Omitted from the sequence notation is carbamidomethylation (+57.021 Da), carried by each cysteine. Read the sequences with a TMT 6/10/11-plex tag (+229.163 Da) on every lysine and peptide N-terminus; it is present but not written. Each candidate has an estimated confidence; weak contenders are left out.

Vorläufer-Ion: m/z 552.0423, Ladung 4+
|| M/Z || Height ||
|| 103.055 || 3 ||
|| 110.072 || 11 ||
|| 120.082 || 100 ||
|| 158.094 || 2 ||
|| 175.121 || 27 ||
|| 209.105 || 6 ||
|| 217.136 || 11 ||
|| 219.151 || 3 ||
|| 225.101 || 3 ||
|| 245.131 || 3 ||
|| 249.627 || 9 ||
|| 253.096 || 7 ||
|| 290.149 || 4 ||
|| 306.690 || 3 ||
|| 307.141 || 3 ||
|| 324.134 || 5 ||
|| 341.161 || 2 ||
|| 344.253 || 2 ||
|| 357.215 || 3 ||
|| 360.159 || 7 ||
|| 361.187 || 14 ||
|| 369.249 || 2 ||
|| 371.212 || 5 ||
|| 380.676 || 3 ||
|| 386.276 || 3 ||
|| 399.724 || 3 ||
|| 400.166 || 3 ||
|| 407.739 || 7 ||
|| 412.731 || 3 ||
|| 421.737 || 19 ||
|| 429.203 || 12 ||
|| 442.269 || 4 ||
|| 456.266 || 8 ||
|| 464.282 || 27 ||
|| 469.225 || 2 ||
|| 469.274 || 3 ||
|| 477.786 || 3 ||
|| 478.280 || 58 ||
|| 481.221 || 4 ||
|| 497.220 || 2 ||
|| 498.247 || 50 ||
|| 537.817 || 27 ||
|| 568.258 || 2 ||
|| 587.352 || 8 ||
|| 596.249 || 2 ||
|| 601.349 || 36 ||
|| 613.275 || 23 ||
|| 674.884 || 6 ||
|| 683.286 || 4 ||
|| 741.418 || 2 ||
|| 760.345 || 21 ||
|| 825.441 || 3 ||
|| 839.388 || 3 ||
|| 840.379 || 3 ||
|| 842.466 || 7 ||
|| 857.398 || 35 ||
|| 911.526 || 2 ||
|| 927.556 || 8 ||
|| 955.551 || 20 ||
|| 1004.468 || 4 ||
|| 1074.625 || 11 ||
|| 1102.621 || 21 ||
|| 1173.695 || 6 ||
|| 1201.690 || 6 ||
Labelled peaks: 175.121: y1; 290.149: y2; 361.187: y3; 498.247: y4; 249.627: y4 2+; 613.275: y5; 307.141: y5 2+; 760.345: y6; 380.676: y6 2+; 857.398: y7; 429.203: y7 2+; 1004.468: y8; 386.276: b1; 306.690: b3 2+; 741.418: b4; 371.212: b4 2+; 842.466: b5; 421.737: b5 2+; 955.551: b6; 478.280: b6 2+; 1102.621: b7; 1201.690: b8; 601.349: b8 2+; 674.884: b9 2+; 158.094: y1-NH3; 481.221: y4-NH3; 596.249: y5-NH3; 839.388: y7-H2O; 840.379: y7-NH3; 825.441: b5-NH3; 412.731: b5-H2O 2+; 469.274: b6-H2O 2+; 927.556: a6; 1074.625: a7; 1173.695: a8; 209.105: int. HA; 217.136: int. FP-CO; 225.101: int. DH-CO; 245.131: int. FP; 253.096: int. DH; 324.134: int. DHA; 360.159: int. PFD; 400.166: int. FDH; 497.220: int. PFDH; 568.258: int. PFDHA; 683.286: int. PFDHAD; 110.072: immonium H; 120.082: immonium F
Best match: RPEETLFVFPFDHADR
Assignment confidence: confident
Monoisotopic mass: 2204.1217 Da
Error: +8.3 ppm
Matched intensity: 85%
Cleavages seen: 14 of 15
Species: Desulfitobacterium hafniense
Precursor neutral mass: 2204.140 Da
Order taken from the database: P2-E3

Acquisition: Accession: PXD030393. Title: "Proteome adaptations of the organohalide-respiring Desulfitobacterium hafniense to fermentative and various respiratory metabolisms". In terms of species, the sample is from Desulfitobacterium hafniense DCB-2. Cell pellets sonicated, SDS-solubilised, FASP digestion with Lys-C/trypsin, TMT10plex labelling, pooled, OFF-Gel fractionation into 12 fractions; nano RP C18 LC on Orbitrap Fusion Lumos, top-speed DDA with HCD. Sample details: strain: DCB-2; material: cells; extract: OFF-Gel peptide fraction; fraction: 02. Proteins were proteolysed with trypsin. Acquisition details: instrument Orbitrap Fusion Lumos, fragmentation HCD.